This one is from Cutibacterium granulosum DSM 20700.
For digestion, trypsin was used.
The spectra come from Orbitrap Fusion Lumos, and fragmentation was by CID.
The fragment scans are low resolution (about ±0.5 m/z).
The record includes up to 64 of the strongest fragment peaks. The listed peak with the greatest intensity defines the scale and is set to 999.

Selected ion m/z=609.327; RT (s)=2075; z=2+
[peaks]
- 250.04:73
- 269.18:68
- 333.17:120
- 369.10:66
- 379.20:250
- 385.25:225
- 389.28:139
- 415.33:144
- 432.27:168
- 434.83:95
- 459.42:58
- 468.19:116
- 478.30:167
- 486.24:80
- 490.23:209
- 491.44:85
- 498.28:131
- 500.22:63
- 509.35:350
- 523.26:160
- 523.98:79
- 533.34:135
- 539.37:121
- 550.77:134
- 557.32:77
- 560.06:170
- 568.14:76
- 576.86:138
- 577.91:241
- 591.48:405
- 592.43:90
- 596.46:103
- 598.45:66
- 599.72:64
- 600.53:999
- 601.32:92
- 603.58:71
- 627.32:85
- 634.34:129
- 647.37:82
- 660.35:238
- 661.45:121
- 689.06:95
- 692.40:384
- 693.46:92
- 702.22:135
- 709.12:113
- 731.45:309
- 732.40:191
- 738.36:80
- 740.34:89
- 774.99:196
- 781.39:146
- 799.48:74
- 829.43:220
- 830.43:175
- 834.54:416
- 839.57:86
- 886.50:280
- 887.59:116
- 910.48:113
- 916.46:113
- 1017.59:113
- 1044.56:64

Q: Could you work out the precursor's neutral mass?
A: The calculation (m/z − 1.00728) × 2 returns 1216.639 Da.

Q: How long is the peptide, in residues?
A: 11 residues in total.

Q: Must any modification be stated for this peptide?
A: No, there is none to report.

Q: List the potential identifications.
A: VTMGHTLVFGR
Match confidence: 0.99

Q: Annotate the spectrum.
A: 600.53 is p-H2O++, 591.48 is y_5+, 692.40 is y_6+, 509.35 is y_9++, 886.50 is y_8+, 379.20 is y_3+, 829.43 is y_7+, 478.30 is y_4+, 415.33 is y_7++, 389.28 is b_4+, 498.28 is a_5+, 887.59 is y_8+ iso1, 1017.59 is y_9+, 693.46 is y_6+ iso1, 592.43 is y_5+ iso1, 740.34 is b_7+, 839.57 is b_8+, 627.32 is b_6+, 500.22 is y_9-H2O++